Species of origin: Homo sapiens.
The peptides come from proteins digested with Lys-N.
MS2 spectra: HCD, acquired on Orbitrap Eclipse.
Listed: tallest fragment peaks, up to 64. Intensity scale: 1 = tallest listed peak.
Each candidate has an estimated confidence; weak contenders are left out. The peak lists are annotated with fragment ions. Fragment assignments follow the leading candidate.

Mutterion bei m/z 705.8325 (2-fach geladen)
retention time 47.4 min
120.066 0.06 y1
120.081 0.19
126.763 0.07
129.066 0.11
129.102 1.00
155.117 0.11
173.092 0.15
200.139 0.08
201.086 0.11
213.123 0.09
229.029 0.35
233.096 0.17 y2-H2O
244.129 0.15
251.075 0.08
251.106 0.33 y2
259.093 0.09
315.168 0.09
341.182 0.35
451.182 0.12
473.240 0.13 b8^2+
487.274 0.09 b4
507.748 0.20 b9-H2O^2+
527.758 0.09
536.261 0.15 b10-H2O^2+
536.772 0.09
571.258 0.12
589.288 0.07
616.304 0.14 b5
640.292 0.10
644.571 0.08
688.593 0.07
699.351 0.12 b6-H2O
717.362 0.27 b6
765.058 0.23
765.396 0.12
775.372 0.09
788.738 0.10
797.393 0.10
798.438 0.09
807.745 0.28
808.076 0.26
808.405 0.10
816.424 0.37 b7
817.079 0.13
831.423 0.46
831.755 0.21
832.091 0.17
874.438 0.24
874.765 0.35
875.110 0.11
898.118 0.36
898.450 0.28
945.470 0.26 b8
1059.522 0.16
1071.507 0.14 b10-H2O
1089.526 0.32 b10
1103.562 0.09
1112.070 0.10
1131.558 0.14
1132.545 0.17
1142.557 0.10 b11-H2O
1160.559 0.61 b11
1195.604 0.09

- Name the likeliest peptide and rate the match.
    KVC(cam)VETVESGAMT (prob. 0.99)

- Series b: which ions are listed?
  b4, b5, b6, b7, b8, b10 and b11.